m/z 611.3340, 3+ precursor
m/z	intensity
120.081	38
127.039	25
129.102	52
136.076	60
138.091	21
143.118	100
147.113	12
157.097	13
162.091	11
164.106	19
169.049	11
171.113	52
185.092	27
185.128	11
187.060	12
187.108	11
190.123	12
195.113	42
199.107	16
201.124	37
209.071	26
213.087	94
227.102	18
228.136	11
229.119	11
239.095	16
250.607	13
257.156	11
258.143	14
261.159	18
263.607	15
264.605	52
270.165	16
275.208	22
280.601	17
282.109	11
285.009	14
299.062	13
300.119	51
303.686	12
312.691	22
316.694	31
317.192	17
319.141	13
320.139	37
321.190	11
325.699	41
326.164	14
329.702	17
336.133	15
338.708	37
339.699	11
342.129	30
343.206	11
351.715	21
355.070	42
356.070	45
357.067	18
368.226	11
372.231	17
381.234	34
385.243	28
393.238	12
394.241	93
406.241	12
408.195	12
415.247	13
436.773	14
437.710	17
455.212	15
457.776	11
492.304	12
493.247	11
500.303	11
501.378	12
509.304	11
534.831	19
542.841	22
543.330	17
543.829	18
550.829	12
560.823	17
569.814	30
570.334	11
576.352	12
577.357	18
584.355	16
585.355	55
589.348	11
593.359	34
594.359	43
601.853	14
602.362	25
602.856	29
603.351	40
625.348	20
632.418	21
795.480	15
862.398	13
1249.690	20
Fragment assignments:
129.102 → y1-H2O
136.076 → imm. Y
143.118 → a2
147.113 → y1
171.113 → b2
258.143 → b3
275.208 → y2
501.378 → y4
625.348 → y10^2
632.418 → y5
795.480 → y6
1249.690 → y10
Assignment: GLSPDIPEDLYMLIKK
Est. probability: 0.90
Close rivals: -
Modified residues: none | Share of listed intensity explained: 17% | Backbone bonds with an ion: 8 of 15 | Termini: one end was not made by the enzyme | Residues the ladder does not order: G1-L2, P4-I6, P7-L10

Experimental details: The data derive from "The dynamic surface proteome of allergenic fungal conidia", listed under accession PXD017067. Sample conditions: organism: Alternaria alternata; material: resting conidia. The peptides come from proteins digested with trypsin. For these measurements the instrument was Q Exactive.